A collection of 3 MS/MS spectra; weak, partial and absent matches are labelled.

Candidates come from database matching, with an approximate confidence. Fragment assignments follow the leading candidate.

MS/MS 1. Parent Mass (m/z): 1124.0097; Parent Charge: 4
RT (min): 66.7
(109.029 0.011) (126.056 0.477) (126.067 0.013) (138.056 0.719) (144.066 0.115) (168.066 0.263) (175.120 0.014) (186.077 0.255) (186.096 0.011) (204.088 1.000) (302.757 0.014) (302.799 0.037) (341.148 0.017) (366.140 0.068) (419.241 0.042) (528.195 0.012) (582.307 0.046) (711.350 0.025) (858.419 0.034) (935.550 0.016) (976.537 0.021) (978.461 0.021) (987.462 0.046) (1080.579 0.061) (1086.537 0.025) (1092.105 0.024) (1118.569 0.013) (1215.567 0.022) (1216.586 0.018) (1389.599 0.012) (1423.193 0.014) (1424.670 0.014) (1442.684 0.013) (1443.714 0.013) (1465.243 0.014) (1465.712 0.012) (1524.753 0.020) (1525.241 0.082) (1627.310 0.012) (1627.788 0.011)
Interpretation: unassigned

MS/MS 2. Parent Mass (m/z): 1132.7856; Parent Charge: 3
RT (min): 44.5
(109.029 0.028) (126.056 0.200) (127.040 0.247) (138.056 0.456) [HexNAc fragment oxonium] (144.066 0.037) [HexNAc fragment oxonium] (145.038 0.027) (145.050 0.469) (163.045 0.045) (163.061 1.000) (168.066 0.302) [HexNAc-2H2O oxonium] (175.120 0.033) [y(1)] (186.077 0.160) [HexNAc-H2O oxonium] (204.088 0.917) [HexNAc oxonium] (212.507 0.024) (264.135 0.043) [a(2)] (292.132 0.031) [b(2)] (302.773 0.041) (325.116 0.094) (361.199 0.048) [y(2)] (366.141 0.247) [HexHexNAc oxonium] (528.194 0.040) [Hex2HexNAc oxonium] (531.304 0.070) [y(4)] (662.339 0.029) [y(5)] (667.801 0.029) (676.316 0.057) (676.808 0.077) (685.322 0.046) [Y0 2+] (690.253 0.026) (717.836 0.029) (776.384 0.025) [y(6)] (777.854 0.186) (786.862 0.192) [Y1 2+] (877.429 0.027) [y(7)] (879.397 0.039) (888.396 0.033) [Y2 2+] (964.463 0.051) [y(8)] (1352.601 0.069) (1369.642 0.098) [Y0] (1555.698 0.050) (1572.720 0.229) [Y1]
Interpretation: QYN[+2026.6870]STNMGLWR, probability 90%
Modified residues: an N-glycan of composition HexNAc2Hex10 on N3; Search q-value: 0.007

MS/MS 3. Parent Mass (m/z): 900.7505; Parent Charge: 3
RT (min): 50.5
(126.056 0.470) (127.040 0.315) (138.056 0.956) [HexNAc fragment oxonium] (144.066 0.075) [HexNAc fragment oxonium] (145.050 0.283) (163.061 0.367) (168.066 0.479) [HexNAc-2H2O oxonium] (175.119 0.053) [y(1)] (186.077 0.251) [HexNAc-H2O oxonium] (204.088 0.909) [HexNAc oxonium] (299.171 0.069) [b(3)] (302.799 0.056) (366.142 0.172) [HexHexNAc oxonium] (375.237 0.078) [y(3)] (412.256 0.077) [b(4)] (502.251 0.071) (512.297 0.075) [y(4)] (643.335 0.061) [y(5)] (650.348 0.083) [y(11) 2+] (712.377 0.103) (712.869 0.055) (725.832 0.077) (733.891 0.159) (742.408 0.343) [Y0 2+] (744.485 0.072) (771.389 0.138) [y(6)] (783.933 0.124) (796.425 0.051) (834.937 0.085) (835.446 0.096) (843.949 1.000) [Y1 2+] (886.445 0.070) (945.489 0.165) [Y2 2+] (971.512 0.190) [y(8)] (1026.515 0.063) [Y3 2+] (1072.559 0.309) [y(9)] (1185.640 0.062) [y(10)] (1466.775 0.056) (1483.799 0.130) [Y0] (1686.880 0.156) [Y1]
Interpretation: ALN[+1216.4229]ITSLQMHSLR, probability 90%
Modified residues: an N-glycan of composition HexNAc2Hex5 on N3; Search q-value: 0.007

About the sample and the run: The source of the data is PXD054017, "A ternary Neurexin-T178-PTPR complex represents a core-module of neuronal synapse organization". Organisms in this study: Mus musculus and Rattus norvegicus. The protein sample was treated with trypsin for digestion. Fragmentation by HCD.